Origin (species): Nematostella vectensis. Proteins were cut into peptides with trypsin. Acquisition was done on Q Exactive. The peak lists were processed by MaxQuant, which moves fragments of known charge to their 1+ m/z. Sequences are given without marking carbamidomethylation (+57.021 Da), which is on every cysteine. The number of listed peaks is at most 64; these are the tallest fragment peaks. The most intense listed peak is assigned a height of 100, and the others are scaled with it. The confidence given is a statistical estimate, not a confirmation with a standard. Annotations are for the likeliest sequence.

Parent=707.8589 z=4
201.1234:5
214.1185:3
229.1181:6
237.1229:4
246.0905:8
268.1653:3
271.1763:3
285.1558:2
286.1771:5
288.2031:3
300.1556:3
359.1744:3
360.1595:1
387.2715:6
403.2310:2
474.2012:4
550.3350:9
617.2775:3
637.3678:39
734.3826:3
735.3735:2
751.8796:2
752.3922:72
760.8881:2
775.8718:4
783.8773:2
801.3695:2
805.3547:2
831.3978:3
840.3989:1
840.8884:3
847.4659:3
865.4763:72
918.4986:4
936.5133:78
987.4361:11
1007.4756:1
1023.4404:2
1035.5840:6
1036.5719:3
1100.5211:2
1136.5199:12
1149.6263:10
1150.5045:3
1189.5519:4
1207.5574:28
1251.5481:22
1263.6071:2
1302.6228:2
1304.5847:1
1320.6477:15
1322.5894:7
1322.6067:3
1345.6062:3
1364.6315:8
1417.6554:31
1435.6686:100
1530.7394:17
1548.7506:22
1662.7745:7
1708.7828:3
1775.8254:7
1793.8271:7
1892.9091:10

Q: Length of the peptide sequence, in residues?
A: 25 residues.

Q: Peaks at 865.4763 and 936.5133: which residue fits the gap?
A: The gap is 71.0370, which matches alanine (A), residue mass 71.0371.

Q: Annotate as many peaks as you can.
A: {"y2 +IR": 288.2031, "y3 +V": 387.2715, "y4 +Y": 550.3350, "y5 +S": 637.3678, "y6 +D": 752.3922, "y7 +L": 865.4763, "y8 +A": 936.5133, "y9 +V": 1035.5840, "y10 +N": 1149.6263, "b3 +LAT": 286.1771, "b9": 1007.4756, "b10 +E": 1136.5199, "b11 +A": 1207.5574, "b12 +I": 1320.6477, "b13 +D": 1435.6686, "b14 +L": 1548.7506, "b15++ +M": 840.3989, "b16 +N": 1793.8271, "b17 +V": 1892.9091, "y2-NH3": 271.1763, "y6-H2O": 734.3826, "y6-NH3": 735.3735, "y7-H2O": 847.4659, "y8-H2O": 918.4986, "y22-NH3++": 1263.6071, "b3-H2O": 268.1653, "b11-H2O": 1189.5519, "b12-H2O": 1302.6228, "b13-H2O": 1417.6554, "b14-H2O": 1530.7394, "b15-NH3": 1662.7745, "b15-H2O++": 831.3978, "b16-H2O": 1775.8254, "internal ID-CO": 201.1234, "internal NV": 214.1185, "internal ID": 229.1181, "internal MN": 246.0905, "internal NVA": 285.1558, "internal AID": 300.1556, "internal LMN": 359.1744, "internal DLM": 360.1595, "internal DLMN": 474.2012}

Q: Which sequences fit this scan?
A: {"LATYGETRDEAIDLMNVALDSYVIR": "99%"}

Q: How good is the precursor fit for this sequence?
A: The calculated m/z is 707.8588, so the error is +0.1 ppm.

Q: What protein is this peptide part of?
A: Propionyl-CoA carboxylase alpha chain, mitochondrial (NEMVEDRAFT_v1g171935, A7SLP5), residues 428 to 452.

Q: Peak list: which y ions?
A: y2, y3, y4, y5, y6, y7, y8, y9 and y10.

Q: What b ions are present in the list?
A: b3, b9, b10, b11, b12, b13, b14, b15, b16 and b17.